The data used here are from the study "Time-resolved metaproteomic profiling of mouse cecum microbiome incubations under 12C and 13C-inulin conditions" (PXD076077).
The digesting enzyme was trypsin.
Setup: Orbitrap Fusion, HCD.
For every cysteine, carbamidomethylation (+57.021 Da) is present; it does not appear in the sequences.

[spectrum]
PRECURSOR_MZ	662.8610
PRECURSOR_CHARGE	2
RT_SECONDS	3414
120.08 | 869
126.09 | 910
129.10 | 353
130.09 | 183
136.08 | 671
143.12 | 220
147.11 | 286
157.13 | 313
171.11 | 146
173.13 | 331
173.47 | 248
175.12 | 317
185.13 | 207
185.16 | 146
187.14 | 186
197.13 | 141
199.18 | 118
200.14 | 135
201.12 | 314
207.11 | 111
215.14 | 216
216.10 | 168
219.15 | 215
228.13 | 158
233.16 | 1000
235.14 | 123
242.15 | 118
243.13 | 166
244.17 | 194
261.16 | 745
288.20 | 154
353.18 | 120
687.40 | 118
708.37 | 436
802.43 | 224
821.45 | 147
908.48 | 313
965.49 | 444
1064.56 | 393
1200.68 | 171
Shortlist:
* IFVYDVENVVK (confident, 99%)
Modifications: none
Chemical formula: C63H97N13O18
Calculated monoisotopic mass: 1323.7075 Da
Precursor mass error: -0.0 ppm
Cleavages seen: 5 of 10
Peak labels: 120.08 = Imm-F; 129.10 = y1-H2O; 130.09 = y1-NH3; 136.08 = Imm-Y; 147.11 = y1; 233.16 = a2; 261.16 = b2; 687.40 = y6; 802.43 = y7; 965.49 = y8; 1064.56 = y9